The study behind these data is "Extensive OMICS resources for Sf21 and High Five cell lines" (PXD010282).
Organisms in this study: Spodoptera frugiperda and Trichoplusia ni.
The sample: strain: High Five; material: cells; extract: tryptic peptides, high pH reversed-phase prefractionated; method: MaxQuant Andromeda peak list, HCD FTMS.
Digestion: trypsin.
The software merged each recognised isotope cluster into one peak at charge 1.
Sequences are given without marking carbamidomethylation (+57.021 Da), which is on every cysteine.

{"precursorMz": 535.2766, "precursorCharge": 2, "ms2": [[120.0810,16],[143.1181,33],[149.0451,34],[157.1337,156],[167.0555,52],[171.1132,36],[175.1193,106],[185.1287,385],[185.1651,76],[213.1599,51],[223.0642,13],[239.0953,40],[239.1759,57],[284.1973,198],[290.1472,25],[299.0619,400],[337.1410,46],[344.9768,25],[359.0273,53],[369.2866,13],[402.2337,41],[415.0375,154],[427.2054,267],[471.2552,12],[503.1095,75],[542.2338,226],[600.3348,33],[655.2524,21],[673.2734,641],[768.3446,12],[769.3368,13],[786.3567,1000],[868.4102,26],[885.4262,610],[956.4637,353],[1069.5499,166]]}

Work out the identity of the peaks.
143.1181 (internal-AV-CO), 157.1337 (a2), 171.1132 (internal-AV), 175.1193 (y1), 185.1287 (b2), 185.1651 (internal-VL-CO), 213.1599 (internal-VL), 284.1973 (b3), 290.1472 (y2), 337.1410 (y5++), 427.2054 (y3), 542.2338 (y4), 673.2734 (y5), 768.3446 (y6-H2O), 769.3368 (y6-NH3), 786.3567 (y6), 885.4262 (y7), 956.4637 (y8), 1069.5499 (precursor)

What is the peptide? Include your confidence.
LAVLMDHDR - confident

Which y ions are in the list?
y1, y2, y3, y4, y5, y6, y7 and y8.